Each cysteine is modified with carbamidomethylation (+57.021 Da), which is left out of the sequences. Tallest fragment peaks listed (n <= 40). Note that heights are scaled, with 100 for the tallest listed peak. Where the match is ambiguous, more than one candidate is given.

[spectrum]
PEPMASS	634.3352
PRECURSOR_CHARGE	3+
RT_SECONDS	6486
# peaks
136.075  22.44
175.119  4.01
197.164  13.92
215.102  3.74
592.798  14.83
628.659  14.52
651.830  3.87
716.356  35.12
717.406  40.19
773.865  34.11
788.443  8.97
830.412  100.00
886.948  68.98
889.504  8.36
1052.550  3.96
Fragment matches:
  175.119 y1 +R
  717.406 y6
  651.830 y12++
  716.356 y13++ +E
  773.865 y14++ +D
  830.412 y15++ +L
  886.948 y16++ +L
  592.798 b11++
  1052.550 b10-NH3
  628.659 prec-NH3+++
Call: KLLDEGRAGEN(+0.98)CGVLLR (90%)
Molecular formula: C79H137N25O27S; Calculated mass: 1899.9836 Da; Precursor mass error: +0.1 ppm; Bond coverage: 7 of 16; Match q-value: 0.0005; Stretches of unproven order: G6-N11, C12-L16

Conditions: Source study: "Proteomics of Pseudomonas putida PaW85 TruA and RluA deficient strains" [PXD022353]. The biological material was derived from Pseudomonas putida KT2440. Recorded for this sample: strain: PaW85 (KT2440 isogenic); material: whole cells; genotype: truA deletion; medium: M9 glucose + casamino acids; time: mid-log phase. The protease here was trypsin. Instrument used: LTQ Orbitrap XL.